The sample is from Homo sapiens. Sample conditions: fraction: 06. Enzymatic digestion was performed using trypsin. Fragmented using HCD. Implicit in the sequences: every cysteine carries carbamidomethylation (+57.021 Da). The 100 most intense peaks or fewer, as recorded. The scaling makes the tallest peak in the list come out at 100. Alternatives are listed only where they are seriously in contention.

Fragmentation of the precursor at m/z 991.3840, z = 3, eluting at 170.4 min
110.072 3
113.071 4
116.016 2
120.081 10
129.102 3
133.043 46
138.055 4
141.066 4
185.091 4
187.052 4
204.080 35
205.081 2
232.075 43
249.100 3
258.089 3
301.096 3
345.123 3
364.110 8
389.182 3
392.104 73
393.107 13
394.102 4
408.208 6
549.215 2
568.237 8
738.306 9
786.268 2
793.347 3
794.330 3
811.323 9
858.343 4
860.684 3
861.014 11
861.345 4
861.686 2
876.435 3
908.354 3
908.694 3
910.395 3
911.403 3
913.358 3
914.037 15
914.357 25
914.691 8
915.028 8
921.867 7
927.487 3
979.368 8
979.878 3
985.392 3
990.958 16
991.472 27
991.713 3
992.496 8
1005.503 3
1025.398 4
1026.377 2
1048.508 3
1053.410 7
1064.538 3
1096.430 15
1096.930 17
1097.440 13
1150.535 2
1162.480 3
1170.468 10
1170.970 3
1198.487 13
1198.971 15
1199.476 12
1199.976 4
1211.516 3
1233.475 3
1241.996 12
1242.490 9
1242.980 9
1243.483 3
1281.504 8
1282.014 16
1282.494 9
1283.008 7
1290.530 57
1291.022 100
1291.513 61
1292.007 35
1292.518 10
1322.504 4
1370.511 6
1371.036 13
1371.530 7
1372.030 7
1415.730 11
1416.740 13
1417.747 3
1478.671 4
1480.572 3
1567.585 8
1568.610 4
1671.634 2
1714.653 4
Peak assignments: y23++ iso1 1291.02 | b3+ 392.10 | y23++ iso2 1291.51 | y23++ 1290.53 | a1+ 133.04 | b2+ 232.08 | a2+ 204.08 | y23++ iso3 1292.01 | y19++ iso1 1096.93 | y23-NH3++ 1282.01 | y19++ 1096.43 | y19++ iso2 1097.44 | b3+ iso1 393.11 | y21++ 1198.49 | y22++ 1242.00 | y23+++ iso1 861.01 | F immonium 120.08 | y22++ iso1 1242.49 | y7+ 811.32 | b22++ 1282.49 | a3+ 364.11 | y5+ 568.24 | y14+ 1567.59 | y17++ 979.37 | y23-H2O++ 1281.50 | y16++ 921.87 | y24++ 1370.51 | y4+ 408.21 | y15+ 1714.65 | y9+ 1025.40 | y11+ 1322.50 | y23+++ iso2 861.35 | internal PS 185.09 | y10+ 1162.48 | internal CPS 345.12 | internal CP 258.09 | y23+++ 860.68 | precursor-NH3+++ 985.39 | y1-H2O+ 129.10 | H immonium 110.07 | y8+ 910.40 | y22-NH3++ 1233.48 | y8+ iso1 911.40 | y13+ 1480.57 | y16-NH3++ 913.36 | y17++ iso1 979.88 | internal PSGF 389.18 | y23+++ iso3 861.69 | a2+ iso1 205.08
Proposed sequence: CACPSGFSFDQFSSACHDVNECSSSK isolated at M+1 (0.90)
Mods: only the fixed ones
Molecular formula: C120H175N35O46S4
Intensity explained: 68%
Species: Homo sapiens
Measured neutral mass: 2971.130 Da (M+1 peak)
Stretches of unproven order: C1-A2, G6-F7, S8-F9, S14-A15, N20-E21, S23-K26